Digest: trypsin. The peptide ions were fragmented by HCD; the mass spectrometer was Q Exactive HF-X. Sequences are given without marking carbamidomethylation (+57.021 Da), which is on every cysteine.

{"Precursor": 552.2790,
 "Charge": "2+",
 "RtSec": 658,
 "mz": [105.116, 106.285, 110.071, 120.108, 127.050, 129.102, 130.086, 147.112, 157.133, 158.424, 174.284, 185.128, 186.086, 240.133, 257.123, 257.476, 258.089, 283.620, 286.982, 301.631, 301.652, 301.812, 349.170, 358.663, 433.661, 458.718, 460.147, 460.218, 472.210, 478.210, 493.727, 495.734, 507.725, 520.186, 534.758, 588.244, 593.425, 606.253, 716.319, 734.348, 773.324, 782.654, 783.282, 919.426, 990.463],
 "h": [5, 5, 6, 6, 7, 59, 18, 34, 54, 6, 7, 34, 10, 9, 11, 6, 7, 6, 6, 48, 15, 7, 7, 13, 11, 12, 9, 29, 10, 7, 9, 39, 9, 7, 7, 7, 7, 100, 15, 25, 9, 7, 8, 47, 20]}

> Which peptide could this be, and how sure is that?
LAGQKPCSDK, secure

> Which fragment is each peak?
{"y1-H2O": 129.102, "y1-NH3": 130.086, "y1": 147.112, "a2": 157.133, "b2": 185.128, "GQ internal": 186.086, "AGQ internal": 257.123, "PC internal": 258.089, "y3": 349.170, "PCSD internal": 460.147, "y8++": 460.218, "y9++": 495.734, "y5-H2O": 588.244, "y5": 606.253, "y6": 734.348, "y8": 919.426, "y9": 990.463}

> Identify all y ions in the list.
y1, y3, y5, y6, y8 and y9.

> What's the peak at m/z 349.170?
That's y3 at m/z 349.170, in other words the last 3 residues (SDK), charge 1+.

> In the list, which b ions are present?
b2.